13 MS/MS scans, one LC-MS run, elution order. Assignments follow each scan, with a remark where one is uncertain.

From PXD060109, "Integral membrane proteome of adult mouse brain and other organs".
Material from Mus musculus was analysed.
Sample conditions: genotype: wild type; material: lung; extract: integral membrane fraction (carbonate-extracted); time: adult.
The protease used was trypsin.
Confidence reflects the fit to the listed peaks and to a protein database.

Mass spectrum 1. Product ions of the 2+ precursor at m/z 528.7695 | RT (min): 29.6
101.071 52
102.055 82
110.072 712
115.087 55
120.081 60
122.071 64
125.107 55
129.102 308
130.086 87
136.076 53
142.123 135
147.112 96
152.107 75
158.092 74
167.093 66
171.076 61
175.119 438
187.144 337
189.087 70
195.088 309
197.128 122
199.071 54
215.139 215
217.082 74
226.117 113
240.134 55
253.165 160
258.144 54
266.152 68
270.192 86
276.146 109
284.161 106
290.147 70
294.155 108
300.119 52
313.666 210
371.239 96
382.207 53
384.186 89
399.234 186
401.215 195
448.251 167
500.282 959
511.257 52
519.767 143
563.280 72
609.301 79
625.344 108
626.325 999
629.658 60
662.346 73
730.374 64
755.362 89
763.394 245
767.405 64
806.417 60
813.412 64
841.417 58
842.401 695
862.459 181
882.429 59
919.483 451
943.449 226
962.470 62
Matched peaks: 175.119 (y1) | 401.215 (y3) | 626.325 (y5) | 313.666 (y5++) | 755.362 (y6) | 842.401 (y7) | 943.449 (y8) | 215.139 (b2) | 158.092 (y1-NH3) | 384.186 (y3-NH3) | 609.301 (y5-NH3) | 197.128 (b2-H2O) | 284.161 (b3-H2O) | 187.144 (a2) | 519.767 (precursor-H2O++) | 101.071 (imm Q) | 102.055 (imm E)
Possible identities:
1) LTSEPQPQ(deam)R: very high, 98%
Formula: C44H73N13O17
Share of listed intensity explained: 40%
Bonds covered: 6 of 8
Protein match: Ras-related protein Rab-14 (Rab14, Q91V41)
Position in protein: 202-210

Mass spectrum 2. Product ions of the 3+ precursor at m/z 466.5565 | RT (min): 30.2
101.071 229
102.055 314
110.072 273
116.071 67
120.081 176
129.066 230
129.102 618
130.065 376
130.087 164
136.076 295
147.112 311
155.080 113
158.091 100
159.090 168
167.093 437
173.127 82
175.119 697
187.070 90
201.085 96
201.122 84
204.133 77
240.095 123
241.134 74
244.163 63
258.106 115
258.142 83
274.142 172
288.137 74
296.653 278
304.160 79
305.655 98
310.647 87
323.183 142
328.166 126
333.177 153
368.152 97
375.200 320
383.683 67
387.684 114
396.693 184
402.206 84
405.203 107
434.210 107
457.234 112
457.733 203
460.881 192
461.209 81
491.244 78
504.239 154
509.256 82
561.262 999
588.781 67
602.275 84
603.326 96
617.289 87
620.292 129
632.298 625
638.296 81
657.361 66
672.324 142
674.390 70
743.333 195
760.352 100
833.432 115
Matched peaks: 175.119 (y1) | 304.160 (y2) | 375.200 (y3) | 504.239 (y4) | 561.262 (y5) | 632.298 (y6) | 760.352 (y7) | 323.183 (b2) | 509.256 (b3) | 638.296 (b4) | 383.683 (b5++) | 158.091 (y1-NH3) | 743.333 (y7-NH3) | 491.244 (b3-H2O) | 620.292 (b4-H2O) | 310.647 (b4-H2O++) | 167.093 (a1) | 460.881 (precursor-NH3+++) | 129.066 (internal-AG) | 187.070 (internal-GE) | 201.085 (internal-EA) | 240.095 (internal-EQ-H2O) | 258.106 (internal-EQ) | 101.071 (imm Q) | 102.055 (imm E) | 110.072 (imm H) | 159.090 (imm W)
Possible identities:
1) (cam)-HKWEQAGEAER: very low, 30%
2) H(cam)KWEQAGEAER: very low, 25%
3) HK(cam)WEQAGEAER: very low, 20%
4) other: very low, 25%

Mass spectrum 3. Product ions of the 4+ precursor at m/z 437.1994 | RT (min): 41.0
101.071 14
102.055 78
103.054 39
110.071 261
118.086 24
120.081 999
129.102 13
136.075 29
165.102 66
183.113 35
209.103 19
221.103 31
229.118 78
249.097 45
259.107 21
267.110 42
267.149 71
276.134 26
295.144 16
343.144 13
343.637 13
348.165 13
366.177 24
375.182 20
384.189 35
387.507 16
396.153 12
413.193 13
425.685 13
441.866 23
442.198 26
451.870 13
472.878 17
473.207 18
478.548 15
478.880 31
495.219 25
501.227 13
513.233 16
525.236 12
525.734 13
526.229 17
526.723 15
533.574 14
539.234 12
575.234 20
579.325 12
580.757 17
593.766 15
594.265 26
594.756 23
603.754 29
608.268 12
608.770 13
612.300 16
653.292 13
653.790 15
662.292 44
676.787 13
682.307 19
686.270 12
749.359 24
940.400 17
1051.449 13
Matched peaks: 118.086 (y1) | 384.189 (y3) | 513.233 (y4) | 612.300 (y5) | 749.359 (y6) | 375.182 (y6++) | 501.227 (y8++) | 593.766 (y10++) | 662.292 (y11++) | 441.866 (y11+++) | 533.574 (y13+++) | 295.144 (b2) | 229.118 (y2-H2O) | 366.177 (y3-H2O) | 495.219 (y4-H2O) | 653.292 (y11-H2O++) | 608.770 (b10-NH3++) | 267.149 (a2) | 209.103 (internal-HA) | 249.097 (internal-EH-H2O) | 267.110 (internal-EH) | 276.134 (internal-FQ) | 396.153 (internal-EHE) | 413.193 (internal-FQH) | 101.071 (imm Q) | 102.055 (imm E) | 110.071 (imm H) | 120.081 (imm F) | 442.198 (y11+++ isotope) | 653.790 (y11-H2O++ isotope)
Possible identities:
1) FFQHANHN(deam)HVEHEV: moderate, 75%
2) FFQHAN(deam)HNHVEHEV: very low, 20%
Protein match: Ammonium transporter Rh type A (Rhag, Q9QUT0)
Position in protein: 425-438

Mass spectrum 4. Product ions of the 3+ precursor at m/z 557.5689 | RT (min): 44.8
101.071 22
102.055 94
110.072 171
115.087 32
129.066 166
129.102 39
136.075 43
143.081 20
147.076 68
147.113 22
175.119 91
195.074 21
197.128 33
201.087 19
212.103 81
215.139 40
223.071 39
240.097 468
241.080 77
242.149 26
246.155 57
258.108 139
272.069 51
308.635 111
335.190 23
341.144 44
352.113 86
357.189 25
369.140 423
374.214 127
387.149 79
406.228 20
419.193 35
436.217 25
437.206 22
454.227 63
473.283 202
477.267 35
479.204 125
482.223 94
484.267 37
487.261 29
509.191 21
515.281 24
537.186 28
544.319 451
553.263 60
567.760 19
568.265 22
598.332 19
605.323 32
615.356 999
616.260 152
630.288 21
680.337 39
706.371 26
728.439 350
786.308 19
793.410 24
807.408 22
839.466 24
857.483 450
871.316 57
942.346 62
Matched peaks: 175.119 (y1) | 479.204 (y4) | 616.260 (y5) | 308.635 (y5++) | 567.760 (y10++) | 272.069 (b2) | 537.186 (b5) | 871.316 (b8) | 942.346 (b9) | 509.191 (a5) | 110.072 (imm H) | 136.075 (imm Y) | 568.265 (y10++ isotope)
Possible identities:
1) C(cam)Q(-nh3)AGHYGNAIHGSC(cam)R: very low, 35%
2) other: moderate, 65%

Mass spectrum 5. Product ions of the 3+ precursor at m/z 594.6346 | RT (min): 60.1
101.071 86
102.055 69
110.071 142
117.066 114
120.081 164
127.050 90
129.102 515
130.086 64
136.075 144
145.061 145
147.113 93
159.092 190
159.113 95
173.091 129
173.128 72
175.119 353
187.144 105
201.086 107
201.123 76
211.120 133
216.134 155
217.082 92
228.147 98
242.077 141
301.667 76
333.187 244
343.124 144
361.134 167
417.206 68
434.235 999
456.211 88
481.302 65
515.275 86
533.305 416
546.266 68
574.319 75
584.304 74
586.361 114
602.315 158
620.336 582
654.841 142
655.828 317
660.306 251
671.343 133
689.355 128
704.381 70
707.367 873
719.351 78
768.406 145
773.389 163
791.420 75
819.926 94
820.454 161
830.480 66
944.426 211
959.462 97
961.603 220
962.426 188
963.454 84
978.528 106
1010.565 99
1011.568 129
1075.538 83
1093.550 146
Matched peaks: 175.119 (y1) | 333.187 (y3) | 434.235 (y4) | 533.305 (y5) | 620.336 (y6) | 707.367 (y7) | 820.454 (y8) | 978.528 (y10) | 1093.550 (y11) | 654.841 (y13++) | 145.061 (b2) | 361.134 (b4) | 1075.538 (b11) | 228.147 (y2-H2O) | 417.206 (y4-NH3) | 301.667 (y6-H2O++) | 127.050 (b2-H2O) | 242.077 (b3-H2O) | 343.124 (b4-H2O) | 456.211 (b5-H2O) | 671.343 (b7-H2O) | 944.426 (b10-H2O) | 117.066 (a2) | 173.128 (internal-IS-CO) | 201.123 (internal-IS) | 216.134 (internal-SK) | 217.082 (internal-DT)
Possible identities:
1) GSDTISKN(deam)GTLSSVTSAR: high, 95%
Formula: C71H124N22O31
Share of listed intensity explained: 55%
Bonds covered: 12 of 17
Protein match: Endothelial cell-selective adhesion molecule (Esam, Q925F2)
Position in protein: 303-320

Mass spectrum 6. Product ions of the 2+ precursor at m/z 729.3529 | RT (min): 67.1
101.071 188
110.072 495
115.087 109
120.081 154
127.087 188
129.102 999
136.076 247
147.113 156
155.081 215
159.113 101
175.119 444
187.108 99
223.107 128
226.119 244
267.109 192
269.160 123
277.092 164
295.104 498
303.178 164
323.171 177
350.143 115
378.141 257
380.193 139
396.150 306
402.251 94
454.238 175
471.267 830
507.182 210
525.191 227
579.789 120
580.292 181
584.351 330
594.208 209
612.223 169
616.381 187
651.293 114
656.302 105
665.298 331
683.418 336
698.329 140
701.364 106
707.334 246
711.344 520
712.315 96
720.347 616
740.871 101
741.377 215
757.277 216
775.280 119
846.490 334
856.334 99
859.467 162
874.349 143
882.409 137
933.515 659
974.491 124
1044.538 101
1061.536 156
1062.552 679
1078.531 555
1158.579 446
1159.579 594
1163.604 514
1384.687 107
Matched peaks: 175.119 (y1) | 471.267 (y4) | 584.351 (y5) | 683.418 (y6) | 846.490 (y7) | 933.515 (y8) | 1062.552 (y9) | 1163.604 (y10) | 295.104 (b2) | 396.150 (b3) | 525.191 (b4) | 612.223 (b5) | 775.280 (b6) | 874.349 (b7) | 454.238 (y4-NH3) | 1044.538 (y9-H2O) | 277.092 (b2-H2O) | 378.141 (b3-H2O) | 507.182 (b4-H2O) | 594.208 (b5-H2O) | 757.277 (b6-H2O) | 856.334 (b7-H2O) | 267.109 (a2) | 720.347 (precursor-H2O++) | 226.119 (internal-PQ) | 101.071 (imm Q) | 110.072 (imm H) | 136.076 (imm Y)
Possible identities:
1) (fo)-EHTESYVIPQAR: high, 85%
2) other: very low, 15%
Formula: C63H96N18O22
Share of listed intensity explained: 54%
Bonds covered: 8 of 11
Protein match: Platelet endothelial cell adhesion molecule (Pecam1, Q08481)
Position in protein: 79-90

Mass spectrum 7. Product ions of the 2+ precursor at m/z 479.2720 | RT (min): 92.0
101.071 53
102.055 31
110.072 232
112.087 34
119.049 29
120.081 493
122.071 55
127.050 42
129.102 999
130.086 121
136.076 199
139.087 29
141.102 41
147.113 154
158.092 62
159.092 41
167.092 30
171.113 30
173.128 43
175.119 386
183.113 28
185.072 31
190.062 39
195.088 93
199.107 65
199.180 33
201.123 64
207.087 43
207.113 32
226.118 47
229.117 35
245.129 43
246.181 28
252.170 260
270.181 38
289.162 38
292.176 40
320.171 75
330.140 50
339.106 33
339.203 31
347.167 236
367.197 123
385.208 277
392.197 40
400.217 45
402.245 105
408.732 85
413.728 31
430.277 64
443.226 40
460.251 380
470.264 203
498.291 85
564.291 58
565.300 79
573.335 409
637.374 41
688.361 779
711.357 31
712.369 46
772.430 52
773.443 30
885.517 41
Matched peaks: 175.119 (y1) | 347.167 (y3) | 460.251 (y4) | 573.335 (y5) | 688.361 (y6) | 408.732 (y7++) | 270.181 (b2) | 385.208 (b3) | 498.291 (b4) | 158.092 (y1-NH3) | 330.140 (y3-NH3) | 443.226 (y4-NH3) | 400.217 (y7-NH3++) | 252.170 (b2-H2O) | 367.197 (b3-H2O) | 470.264 (precursor-H2O++) | 171.113 (internal-LG) | 201.123 (internal-DI-CO) | 229.117 (internal-DI) | 112.087 (imm R-NH3)
Possible identities:
1) (fo)-IKDILGDR: high, 90%
Formula: C41H72N12O14
Share of listed intensity explained: 48%
Bonds covered: 6 of 7
Protein match: Amine oxidase [flavin-containing] B (Maob, Q8BW75)
Position in protein: 221-228

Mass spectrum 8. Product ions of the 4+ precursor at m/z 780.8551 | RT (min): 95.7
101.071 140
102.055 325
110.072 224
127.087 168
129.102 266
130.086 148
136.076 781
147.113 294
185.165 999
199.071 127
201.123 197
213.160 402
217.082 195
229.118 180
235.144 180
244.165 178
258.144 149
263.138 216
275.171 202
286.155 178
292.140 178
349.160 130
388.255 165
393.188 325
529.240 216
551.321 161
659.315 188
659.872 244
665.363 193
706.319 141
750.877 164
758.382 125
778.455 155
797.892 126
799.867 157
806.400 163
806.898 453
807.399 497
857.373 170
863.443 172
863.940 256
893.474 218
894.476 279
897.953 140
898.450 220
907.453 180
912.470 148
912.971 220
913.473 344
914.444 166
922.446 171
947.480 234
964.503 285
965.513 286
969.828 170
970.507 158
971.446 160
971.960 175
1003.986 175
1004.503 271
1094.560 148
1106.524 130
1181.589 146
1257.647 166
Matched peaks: 147.113 (y1) | 244.165 (y2) | 799.867 (y13++) | 857.373 (y14++) | 286.155 (b2) | 659.315 (b6) | 758.382 (b7) | 129.102 (y1-H2O) | 130.086 (y1-NH3) | 750.877 (y13-H3PO4++) | 922.446 (y16-H3PO4++) | 1003.986 (y17-H3PO4++) | 101.071 (imm Q) | 102.055 (imm E) | 136.076 (imm Y)
Possible identities:
1) VWTSGQVEEYDLDADDINS(ph)RVEM(ox)KPK: moderate, 65%
2) other: very low, 35%

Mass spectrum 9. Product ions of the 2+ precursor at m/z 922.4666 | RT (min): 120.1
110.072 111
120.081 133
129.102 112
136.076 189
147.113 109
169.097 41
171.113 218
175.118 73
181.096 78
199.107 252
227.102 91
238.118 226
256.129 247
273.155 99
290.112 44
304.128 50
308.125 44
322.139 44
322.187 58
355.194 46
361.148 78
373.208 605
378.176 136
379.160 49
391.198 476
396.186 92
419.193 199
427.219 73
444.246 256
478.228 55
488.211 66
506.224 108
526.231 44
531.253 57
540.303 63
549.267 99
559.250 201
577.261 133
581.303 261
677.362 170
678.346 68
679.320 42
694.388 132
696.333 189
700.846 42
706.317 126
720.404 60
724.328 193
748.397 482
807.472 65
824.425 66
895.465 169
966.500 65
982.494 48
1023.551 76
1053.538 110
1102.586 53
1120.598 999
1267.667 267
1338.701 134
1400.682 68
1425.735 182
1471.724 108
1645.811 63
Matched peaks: 147.113 (y1) | 373.208 (y3) | 444.246 (y4) | 581.303 (y5) | 694.388 (y6) | 807.472 (y7) | 1023.551 (y9) | 1120.598 (y10) | 1267.667 (y11) | 1338.701 (y12) | 1425.735 (y13) | 1645.811 (y15) | 199.107 (b2) | 256.129 (b3) | 419.193 (b4) | 506.224 (b5) | 577.261 (b6) | 724.328 (b7) | 1400.682 (b13) | 700.846 (b13++) | 1471.724 (b14) | 129.102 (y1-H2O) | 355.194 (y3-H2O) | 427.219 (y4-NH3) | 677.362 (y6-NH3) | 1102.586 (y10-H2O) | 181.096 (b2-H2O) | 238.118 (b3-H2O) | 488.211 (b5-H2O) | 559.250 (b6-H2O) | 706.317 (b7-H2O) | 171.113 (a2) | 391.198 (a4) | 478.228 (a5) | 549.267 (a6) | 696.333 (a7) | 169.097 (internal-AP) | 227.102 (internal-PE) | 290.112 (internal-GYS-H2O) | 304.128 (internal-TGY-H2O) | 308.125 (internal-GYS) | 322.139 (internal-TGY) | 322.187 (internal-LHA) | 379.160 (internal-GYSA) | 540.303 (internal-PSEIL) | 110.072 (imm H) | 120.081 (imm F) | 136.076 (imm Y)
Possible identities:
1) PTGYSAFPSEILHAPEK: very high, 99%
Formula: C85H126N20O26
Share of listed intensity explained: 82%
Bonds covered: 13 of 16
Protein match: Epoxide hydrolase 1 (Ephx1, Q9D379)
Position in protein: 395-411

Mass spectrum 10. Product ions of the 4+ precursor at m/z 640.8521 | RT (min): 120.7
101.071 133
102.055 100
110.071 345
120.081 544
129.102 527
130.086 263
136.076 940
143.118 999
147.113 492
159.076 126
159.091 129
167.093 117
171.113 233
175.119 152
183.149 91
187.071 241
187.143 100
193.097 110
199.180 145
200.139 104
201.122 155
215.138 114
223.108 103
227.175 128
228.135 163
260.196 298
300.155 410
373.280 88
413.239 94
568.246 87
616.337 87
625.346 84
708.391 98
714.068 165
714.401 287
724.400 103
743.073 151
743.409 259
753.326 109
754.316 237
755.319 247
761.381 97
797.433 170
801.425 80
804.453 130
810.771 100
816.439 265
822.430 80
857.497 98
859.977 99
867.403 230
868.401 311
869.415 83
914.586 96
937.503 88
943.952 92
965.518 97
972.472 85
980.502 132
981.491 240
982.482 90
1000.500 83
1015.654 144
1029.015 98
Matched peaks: 147.113 (y1) | 260.196 (y2) | 373.280 (y3) | 187.143 (y3++) | 914.586 (y8) | 1015.654 (y9) | 804.453 (y15++) | 965.518 (y17++) | 714.068 (y19+++) | 743.073 (y20+++) | 797.433 (y21+++) | 816.439 (y22+++) | 171.113 (b2) | 129.102 (y1-H2O) | 130.086 (y1-NH3) | 859.977 (y16-NH3++) | 1029.015 (b19-H2O++) | 143.118 (a2) | 199.180 (internal-LL-CO) | 201.122 (internal-VT) | 215.138 (internal-TL) | 227.175 (internal-LL) | 101.071 (imm Q) | 110.071 (imm H) | 136.076 (imm Y) | 714.401 (y19+++ isotope) | 743.409 (y20+++ isotope)
Possible identities:
1) LGYSPLH(cam)QAAQQGHTDIVTLLLK: low, 45%
2) (cam)-LGYSPLHQAAQQGHTDIVTLLLK: very low, 20%
3) LGYSPLHQAAQQGH(cam)TDIVTLLLK: very low, 5%
4) other: very low, 30%

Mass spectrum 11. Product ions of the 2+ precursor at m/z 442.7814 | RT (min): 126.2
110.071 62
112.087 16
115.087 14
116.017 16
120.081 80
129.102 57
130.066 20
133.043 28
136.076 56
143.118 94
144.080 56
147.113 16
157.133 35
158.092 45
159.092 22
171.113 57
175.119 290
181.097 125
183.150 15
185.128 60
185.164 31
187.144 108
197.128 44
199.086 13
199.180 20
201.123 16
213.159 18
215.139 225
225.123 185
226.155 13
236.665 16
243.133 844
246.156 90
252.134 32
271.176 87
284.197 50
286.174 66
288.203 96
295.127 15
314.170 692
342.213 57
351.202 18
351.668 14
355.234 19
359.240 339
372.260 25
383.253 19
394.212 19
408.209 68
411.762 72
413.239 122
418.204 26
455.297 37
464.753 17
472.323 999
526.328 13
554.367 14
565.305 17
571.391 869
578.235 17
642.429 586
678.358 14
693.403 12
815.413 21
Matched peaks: 175.119 (y1) | 288.203 (y2) | 359.240 (y3) | 472.323 (y4) | 236.665 (y4++) | 571.391 (y5) | 642.429 (y6) | 243.133 (b2) | 314.170 (b3) | 413.239 (b4) | 526.328 (b5) | 158.092 (y1-NH3) | 271.176 (y2-NH3) | 342.213 (y3-NH3) | 455.297 (y4-NH3) | 554.367 (y5-NH3) | 225.123 (b2-H2O) | 215.139 (a2) | 286.174 (a3) | 143.118 (internal-AV-CO) | 157.133 (internal-LA-CO) | 171.113 (internal-AV) | 185.128 (internal-LA) | 185.164 (internal-VL-CO) | 213.159 (internal-VL) | 284.197 (internal-LAV) | 355.234 (internal-AVLA) | 112.087 (imm R-NH3)
Possible identities:
1) (fo)-TLAVLALR: high, 90%
Formula: C40H73N11O11
Share of listed intensity explained: 82%
Bonds covered: 6 of 7
Protein match: UbiE1 (Tmt1a, Q1XG79)
Position in protein: 2-9

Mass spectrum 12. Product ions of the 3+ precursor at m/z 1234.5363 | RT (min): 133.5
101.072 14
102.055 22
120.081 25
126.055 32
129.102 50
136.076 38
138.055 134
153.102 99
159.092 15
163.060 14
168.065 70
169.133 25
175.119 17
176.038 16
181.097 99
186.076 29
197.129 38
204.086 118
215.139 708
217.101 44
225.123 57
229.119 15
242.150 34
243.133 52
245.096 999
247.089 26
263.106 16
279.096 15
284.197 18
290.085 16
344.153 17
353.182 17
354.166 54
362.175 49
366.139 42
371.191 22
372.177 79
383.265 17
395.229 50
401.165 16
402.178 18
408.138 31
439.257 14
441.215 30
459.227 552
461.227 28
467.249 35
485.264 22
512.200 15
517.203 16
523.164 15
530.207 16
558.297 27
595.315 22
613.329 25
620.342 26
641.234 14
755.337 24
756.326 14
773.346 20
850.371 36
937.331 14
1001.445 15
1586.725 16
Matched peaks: 215.139 (y2) | 362.175 (y3) | 459.227 (y4) | 558.297 (y5) | 243.133 (b2) | 372.177 (b3) | 485.264 (b4) | 613.329 (b5) | 773.346 (b6) | 1001.445 (b8) | 1586.725 (b14) | 197.129 (y2-H2O) | 395.229 (y4-CH4SO) | 441.215 (y4-H2O) | 225.123 (b2-H2O) | 354.166 (b3-H2O) | 467.249 (b4-H2O) | 595.315 (b5-H2O) | 755.337 (b6-H2O) | 756.326 (b6-NH3) | 102.055 (a1) | 217.101 (internal-PM(ox)-CO) | 229.119 (internal-LD) | 242.150 (internal-LQ) | 245.096 (internal-PM(ox)) | 279.096 (internal-YD) | 353.182 (internal-ELQ-H2O) | 371.191 (internal-ELQ) | 401.165 (internal-LDGD) | 402.178 (internal-LQC(cam)) | 408.138 (internal-DEY) | 517.203 (internal-QC(cam)LD) | 523.164 (internal-DEYD) | 101.072 (imm Q) | 120.081 (imm F) | 136.076 (imm Y)
Possible identities:
1) ELELQC(cam)LDGDDAKVTFDEEN(deam)GLDEYDEVPM(ox)PV: high, 85%
2) ELELQC(cam)LDGDDAKVTFDEENGLDEYDEVPM(ox)PV as its M+1 isotope: very low, 5%
Formula: C157H237N35O64S2
Share of listed intensity explained: 76%
Bonds covered: 11 of 31
Protein match: Band 3 anion transport protein (Slc4a1, P04919)
Position in protein: 898-929

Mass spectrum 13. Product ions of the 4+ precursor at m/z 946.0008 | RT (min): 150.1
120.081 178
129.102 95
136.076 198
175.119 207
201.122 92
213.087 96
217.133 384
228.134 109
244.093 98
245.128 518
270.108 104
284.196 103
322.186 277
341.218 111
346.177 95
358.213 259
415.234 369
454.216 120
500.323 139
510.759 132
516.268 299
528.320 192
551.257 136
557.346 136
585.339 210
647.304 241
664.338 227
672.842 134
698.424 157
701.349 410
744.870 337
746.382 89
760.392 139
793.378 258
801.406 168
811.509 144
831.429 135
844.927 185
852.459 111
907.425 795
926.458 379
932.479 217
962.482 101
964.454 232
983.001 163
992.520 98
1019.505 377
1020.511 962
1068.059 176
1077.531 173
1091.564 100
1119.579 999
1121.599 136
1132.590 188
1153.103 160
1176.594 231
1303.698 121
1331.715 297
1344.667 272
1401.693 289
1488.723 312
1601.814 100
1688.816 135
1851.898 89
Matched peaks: 175.119 (y1) | 516.268 (y3) | 647.304 (y4) | 760.392 (y5) | 831.429 (y6) | 932.479 (y7) | 1019.505 (y8) | 1132.590 (y9) | 1344.667 (y11) | 672.842 (y11++) | 1401.693 (y12) | 701.349 (y12++) | 1488.723 (y13) | 744.870 (y13++) | 1601.814 (y14) | 801.406 (y14++) | 844.927 (y15++) | 1851.898 (y16) | 926.458 (y16++) | 983.001 (y17++) | 1068.059 (y19++) | 1153.103 (y21++) | 1331.715 (y24++) | 322.186 (b3) | 551.257 (b5) | 664.338 (b6) | 793.378 (b7) | 907.425 (b8) | 454.216 (b8++) | 1020.511 (b9) | 510.759 (b9++) | 1119.579 (b10) | 852.459 (b16++) | 992.520 (a9) | 201.122 (internal-SL) | 213.087 (internal-PD) | 217.133 (internal-PF-CO) | 228.134 (internal-LN) | 244.093 (internal-EN) | 245.128 (internal-PF) | 270.108 (internal-GPD) | 284.196 (internal-LGI) | 341.218 (internal-LGIG) | 358.213 (internal-PFL) | 415.234 (internal-PFLG) | 528.320 (internal-PFLGI) | 585.339 (internal-PFLGIG) | 120.081 (imm F) | 136.076 (imm Y)
Possible identities:
1) AHLNDLENIVPFLGIGLLYSLSGPDLSTALMH(cam)FR: moderate, 75%
2) other: very low, 25%